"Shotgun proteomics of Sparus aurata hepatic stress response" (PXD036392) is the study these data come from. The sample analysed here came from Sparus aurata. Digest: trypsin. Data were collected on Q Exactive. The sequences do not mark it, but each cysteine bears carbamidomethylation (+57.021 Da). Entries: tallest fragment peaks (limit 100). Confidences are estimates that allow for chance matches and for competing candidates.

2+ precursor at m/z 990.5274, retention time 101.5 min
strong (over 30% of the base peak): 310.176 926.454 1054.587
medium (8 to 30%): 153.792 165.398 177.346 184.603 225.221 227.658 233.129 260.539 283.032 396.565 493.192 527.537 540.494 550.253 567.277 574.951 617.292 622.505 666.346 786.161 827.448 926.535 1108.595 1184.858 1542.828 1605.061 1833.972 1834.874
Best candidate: LESLREVVQPYVQEYK
Match probability: 0.90
Mods: none; Theoretical neutral mass: 1979.0364 Da; Matched intensity: 48%; Cleavages seen: 7 of 15; Neutral mass: 1979.040 Da; Order not shown by the fragments: L1-V7, P10-Y11, Q13-E14
Assigned peaks:
1054.587: b9+
310.176: y2+
926.454: y7+
567.277: y4+
926.535: b8+
666.346: y5+
550.253: y4-NH3+
1833.972: b15+
827.448: b7+
617.292: internal PYVQE